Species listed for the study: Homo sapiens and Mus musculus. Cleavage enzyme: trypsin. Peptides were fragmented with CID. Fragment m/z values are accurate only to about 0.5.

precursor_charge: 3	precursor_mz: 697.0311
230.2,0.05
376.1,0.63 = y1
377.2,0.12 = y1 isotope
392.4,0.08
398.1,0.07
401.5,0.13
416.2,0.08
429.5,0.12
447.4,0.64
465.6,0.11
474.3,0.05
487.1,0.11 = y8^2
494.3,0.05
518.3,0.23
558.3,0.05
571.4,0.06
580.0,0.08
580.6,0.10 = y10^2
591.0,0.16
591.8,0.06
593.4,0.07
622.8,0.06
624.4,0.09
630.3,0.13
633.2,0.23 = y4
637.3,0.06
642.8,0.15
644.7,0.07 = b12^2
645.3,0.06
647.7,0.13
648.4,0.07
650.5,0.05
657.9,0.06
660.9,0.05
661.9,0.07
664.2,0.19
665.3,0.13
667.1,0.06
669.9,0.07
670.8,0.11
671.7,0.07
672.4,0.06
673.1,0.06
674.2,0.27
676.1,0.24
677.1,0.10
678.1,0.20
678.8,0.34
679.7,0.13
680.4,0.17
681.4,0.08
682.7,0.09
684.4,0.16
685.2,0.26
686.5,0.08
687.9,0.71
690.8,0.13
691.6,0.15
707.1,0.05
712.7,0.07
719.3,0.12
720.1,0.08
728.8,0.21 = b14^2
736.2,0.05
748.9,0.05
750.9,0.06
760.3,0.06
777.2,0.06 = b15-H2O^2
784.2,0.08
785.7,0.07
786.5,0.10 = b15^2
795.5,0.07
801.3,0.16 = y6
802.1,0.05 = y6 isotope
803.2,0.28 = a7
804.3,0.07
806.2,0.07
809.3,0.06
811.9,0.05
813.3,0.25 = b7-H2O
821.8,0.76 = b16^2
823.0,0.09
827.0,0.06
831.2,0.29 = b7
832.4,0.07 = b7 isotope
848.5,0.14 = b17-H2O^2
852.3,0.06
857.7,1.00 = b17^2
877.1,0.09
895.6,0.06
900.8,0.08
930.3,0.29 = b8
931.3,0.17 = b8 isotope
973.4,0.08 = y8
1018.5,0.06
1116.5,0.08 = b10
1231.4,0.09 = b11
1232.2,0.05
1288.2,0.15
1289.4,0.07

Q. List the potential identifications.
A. (tmt)-TSGADGLVGEDGPADAAK(tmt)
Est. probability: 99%
Next best: nothing close

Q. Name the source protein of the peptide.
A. Proline-rich protein 12 (Prr12, E9PYL2, Mus musculus), residues 652 to 669.

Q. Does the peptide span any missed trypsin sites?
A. Zero missed sites.

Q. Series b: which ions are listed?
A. b7, b8, b10, b11, b12, b14, b15, b16 and b17.

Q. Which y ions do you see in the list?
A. y1, y4, y6, y8 and y10.